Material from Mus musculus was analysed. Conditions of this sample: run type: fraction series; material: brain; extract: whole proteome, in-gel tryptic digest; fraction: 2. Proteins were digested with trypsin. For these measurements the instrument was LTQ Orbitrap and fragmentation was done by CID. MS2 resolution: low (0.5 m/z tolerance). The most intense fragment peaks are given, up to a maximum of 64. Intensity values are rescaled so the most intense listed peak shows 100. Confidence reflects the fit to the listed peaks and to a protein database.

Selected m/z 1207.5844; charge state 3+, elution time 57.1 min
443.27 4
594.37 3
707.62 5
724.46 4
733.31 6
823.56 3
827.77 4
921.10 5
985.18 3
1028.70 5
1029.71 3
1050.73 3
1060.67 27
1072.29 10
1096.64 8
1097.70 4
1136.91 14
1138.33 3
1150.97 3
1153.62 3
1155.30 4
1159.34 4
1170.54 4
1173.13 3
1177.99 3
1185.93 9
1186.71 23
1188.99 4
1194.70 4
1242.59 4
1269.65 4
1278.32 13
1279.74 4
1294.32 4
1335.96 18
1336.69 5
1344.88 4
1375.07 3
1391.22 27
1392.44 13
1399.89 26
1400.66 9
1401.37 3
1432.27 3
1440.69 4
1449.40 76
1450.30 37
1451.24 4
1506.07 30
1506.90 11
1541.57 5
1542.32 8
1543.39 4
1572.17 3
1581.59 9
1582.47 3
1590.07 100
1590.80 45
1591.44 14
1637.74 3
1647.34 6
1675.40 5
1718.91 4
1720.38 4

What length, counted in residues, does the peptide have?
35 residues in total.

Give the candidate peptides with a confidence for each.
LASGNPAIVQDAIVESSEGEATQQEPEHGEDTIAK
How sure: 90%

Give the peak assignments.
b5	443.27
b7-NH3	594.37
b8	724.46
y7	733.31
b9	823.56
y19²⁺	1028.70
y30³⁺	1060.67
y20²⁺	1072.29
y10	1096.64
y10 13C	1097.70
y21²⁺	1136.91
y22²⁺	1185.93
y23²⁺	1242.59
y24²⁺	1278.32
y25²⁺	1335.96
y12-NH3	1336.69
y26²⁺	1399.89
y27²⁺	1449.40
y28²⁺	1506.07
y29²⁺	1541.57
y30-NH3²⁺	1581.59
y30²⁺	1590.07
y32²⁺	1675.40
y33²⁺	1718.91

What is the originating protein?
WD repeat and FYVE domain-containing protein 3 (Wdfy3, Q6VNB8), residues 2426 to 2460.

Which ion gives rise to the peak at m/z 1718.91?
The signal at m/z 1718.91 corresponds to y33²⁺, namely the last 33 residues (SGNPAIVQDAIVESSEGEATQQEPEHGEDTIAK), charge 2+.

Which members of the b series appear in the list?
b5, b8 and b9.

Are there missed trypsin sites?
It has none.